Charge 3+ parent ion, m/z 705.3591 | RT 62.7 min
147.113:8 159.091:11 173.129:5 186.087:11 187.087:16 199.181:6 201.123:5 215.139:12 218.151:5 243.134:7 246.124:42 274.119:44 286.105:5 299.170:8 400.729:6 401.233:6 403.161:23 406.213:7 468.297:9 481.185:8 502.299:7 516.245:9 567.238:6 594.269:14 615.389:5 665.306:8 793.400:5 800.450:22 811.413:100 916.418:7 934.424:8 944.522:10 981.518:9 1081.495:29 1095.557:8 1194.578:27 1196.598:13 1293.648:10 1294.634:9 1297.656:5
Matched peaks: y1 +K (147.11); y2 +A (218.15); y4 +HI (468.30); y7 +PMD (811.41); y7(2+) (406.21); y9 +GI (981.52); y10 +N (1095.56); y11 +T (1196.60); y12 +T (1297.66); b2 +SW (274.12); b3 +E (403.16); b4 +L (516.25); y2-17 (201.12); y7-18 (793.40); a2 (246.12); internal-EL-28 (215.14); internal-EL (243.13); internal-PMDH (481.19); internal-PMDHI (594.27); internal-PMDHIA (665.31); imm. W (159.09)
Likeliest peptide: SWELLSTTTNGIPMDHIAK
Certainty: 99%
Modified residues: none | Monoisotopic mass: 2113.0514 Da | Precursor mass error: +1.9 ppm | Precursor neutral mass: 2113.055 Da

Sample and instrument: Organism of origin: Maribacter sp. MAR_2009_72. Conditions of this sample: strain: MAR_2009_72 (DSM 29384); material: cells; medium: HaHa_100V with 0.3 g/L casamino acids; treatment: galactose; dose: 2 g/L; time: harvest at OD600 0.25. Protease used: trypsin. The mass spectrometer used was Q Exactive HF, with HCD as the fragmentation method.